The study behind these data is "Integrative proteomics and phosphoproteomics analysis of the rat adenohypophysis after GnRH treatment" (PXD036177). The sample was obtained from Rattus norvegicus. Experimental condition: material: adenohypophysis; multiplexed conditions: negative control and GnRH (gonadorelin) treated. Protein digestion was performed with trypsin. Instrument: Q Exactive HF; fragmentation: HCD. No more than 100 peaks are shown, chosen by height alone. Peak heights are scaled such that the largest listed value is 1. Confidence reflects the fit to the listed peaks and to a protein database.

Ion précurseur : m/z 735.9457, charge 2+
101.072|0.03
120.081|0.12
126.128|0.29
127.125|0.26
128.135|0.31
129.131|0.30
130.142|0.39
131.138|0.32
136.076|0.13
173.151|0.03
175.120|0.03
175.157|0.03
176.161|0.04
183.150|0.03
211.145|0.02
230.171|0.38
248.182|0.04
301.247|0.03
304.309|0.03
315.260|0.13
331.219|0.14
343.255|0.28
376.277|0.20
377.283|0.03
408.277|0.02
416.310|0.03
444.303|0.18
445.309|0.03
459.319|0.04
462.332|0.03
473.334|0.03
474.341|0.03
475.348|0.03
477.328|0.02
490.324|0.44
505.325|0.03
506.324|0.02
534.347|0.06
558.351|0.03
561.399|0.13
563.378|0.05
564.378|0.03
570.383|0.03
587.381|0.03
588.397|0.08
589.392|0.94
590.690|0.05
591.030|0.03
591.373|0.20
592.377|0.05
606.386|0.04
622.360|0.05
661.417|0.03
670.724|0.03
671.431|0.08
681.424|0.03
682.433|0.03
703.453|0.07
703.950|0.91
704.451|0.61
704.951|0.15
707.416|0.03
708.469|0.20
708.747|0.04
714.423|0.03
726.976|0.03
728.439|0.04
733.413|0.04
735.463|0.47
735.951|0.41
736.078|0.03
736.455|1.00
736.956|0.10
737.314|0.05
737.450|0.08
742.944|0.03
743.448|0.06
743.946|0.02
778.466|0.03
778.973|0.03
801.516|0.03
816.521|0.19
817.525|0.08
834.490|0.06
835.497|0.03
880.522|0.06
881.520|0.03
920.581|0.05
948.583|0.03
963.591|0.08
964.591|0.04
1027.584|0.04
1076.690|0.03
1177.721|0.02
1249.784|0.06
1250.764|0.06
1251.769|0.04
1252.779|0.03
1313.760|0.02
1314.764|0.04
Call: [TMT6plex]-TIFPLFM[Oxidation]K[TMT6plex], probability 0.99
Mods: a TMT 6/10/11-plex tag on the N-terminus, oxidation on M7 and a TMT 6/10/11-plex tag on K8
Chemical formula: C66[13C]8H117N11[15N]2O15S
Calculated monoisotopic mass: 1469.8722 Da
Precursor mass error: +3.2 ppm
Matched intensity: 51%
Bonds covered: 6 of 7
From protein: Beta-catenin-like protein 1 (Ctnnbl1, Q4V8K2)
Species: Rattus norvegicus
Neutral mass: 1469.877 Da
Assignments: 120.081 = F immonium, 126.128 = reporter, 127.125 = reporter, 128.135 = reporter, 129.131 = reporter, 130.142 = reporter, 131.138 = reporter, 230.171 = tag ion, 331.219 = b1, 376.277 = y1, 377.283 = y1 isotope, 416.310 = a2, 444.303 = b2, 445.309 = b2 isotope, 563.378 = a3, 564.378 = a3 isotope, 591.373 = b3, 592.377 = b3 isotope, 606.386 = y3-CH4SO, 703.950 = precursor-CH4SO++, 704.451 = precursor-CH4SO++ isotope, 704.951 = precursor-CH4SO++ 2nd isotope, 735.951 = precursor++, 801.516 = b5, 816.521 = y5-CH4SO, 817.525 = y5-CH4SO isotope, 880.522 = y5, 881.520 = y5 isotope, 920.581 = a6, 948.583 = b6, 963.591 = y6-CH4SO, 964.591 = y6-CH4SO isotope, 1027.584 = y6